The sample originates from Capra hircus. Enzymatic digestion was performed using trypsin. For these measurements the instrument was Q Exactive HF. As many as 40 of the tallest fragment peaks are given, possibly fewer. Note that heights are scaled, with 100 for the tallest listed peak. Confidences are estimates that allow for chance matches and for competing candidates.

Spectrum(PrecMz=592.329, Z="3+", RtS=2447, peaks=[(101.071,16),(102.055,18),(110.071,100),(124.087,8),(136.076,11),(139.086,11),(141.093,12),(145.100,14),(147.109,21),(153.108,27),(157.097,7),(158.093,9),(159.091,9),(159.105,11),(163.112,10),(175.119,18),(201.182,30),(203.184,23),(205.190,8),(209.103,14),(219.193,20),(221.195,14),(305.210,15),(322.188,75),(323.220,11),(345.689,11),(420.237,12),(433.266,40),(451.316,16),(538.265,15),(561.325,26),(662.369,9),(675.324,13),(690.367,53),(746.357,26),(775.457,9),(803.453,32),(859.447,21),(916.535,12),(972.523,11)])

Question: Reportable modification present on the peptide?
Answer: Yes (an iTRAQ 8-plex tag on the N-terminus).

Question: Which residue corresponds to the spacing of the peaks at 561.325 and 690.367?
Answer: Difference 129.042, in line with glutamate (E) (residue mass 129.043).

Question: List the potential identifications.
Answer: (+304.21)-QQELLLAHTDFR
Confidence: secure
Lower-ranked matches: n/a

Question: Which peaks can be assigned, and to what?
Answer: 110.071 [Imm-H], 322.188 [y(2)], 690.367 [b(3)], 433.266 [b(1)], 803.453 [b(4)], 746.357 [y(6)], 561.325 [b(2)], 859.447 [y(7)], 175.119 [y(1)], 102.055 [Imm-E], 101.071 [Imm-Q], 305.210 [whole tag], 538.265 [y(4)], 209.103 [internal AH], 675.324 [y(5)], 916.535 [b(5)], 972.523 [y(8)], 662.369 [a(3)], 775.457 [a(4)], 158.093 [y(1)-NH3]

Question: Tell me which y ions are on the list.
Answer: y1, y2, y4, y5, y6, y7 and y8.

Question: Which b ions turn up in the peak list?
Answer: b1, b2, b3, b4 and b5.

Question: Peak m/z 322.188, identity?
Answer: What appears at m/z 322.188 is y(2), namely the last 2 residues (FR), charge 1+.

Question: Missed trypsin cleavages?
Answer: The peptide contains none.